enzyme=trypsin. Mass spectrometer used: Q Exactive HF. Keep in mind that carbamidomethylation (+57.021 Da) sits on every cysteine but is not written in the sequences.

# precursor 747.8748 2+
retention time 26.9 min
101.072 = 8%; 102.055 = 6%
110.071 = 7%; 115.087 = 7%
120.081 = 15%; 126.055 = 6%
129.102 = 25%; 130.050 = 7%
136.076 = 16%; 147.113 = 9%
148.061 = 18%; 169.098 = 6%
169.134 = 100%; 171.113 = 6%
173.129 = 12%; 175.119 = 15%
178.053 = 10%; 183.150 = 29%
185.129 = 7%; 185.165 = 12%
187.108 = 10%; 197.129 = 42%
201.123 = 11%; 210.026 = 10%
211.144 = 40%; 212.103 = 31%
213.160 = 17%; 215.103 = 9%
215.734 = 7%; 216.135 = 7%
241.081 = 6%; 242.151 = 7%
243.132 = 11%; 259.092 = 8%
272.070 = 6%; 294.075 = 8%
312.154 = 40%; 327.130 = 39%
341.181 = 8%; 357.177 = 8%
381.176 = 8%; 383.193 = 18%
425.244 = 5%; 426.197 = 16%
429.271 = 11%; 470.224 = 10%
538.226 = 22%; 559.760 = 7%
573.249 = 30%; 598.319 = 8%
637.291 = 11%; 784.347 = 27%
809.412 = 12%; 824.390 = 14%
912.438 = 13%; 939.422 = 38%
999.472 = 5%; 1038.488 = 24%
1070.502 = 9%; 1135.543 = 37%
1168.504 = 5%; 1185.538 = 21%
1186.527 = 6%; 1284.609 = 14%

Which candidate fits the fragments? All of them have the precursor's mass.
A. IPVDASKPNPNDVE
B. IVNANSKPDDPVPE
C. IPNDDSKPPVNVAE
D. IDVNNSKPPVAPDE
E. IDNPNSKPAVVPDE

The answer is A, IPVDASKPNPNDVE.

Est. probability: 99%
Peak assignments: immonium E 102.055; y1-H2O 130.050; y1 148.061; a2 183.150; b2 211.144; PVD internal 312.154; PND internal 327.130; PVDA internal 383.193; b4 425.244; PNDV internal 426.197; PVDAS internal 470.224; PNPND internal 538.226; y5 573.249; PVDASK internal 598.319; PNPNDV internal 637.291; y7 784.347; y8 912.438; y9 999.472; y10 1070.502; y11-NH3 1168.504; y11 1185.538; y12 1284.609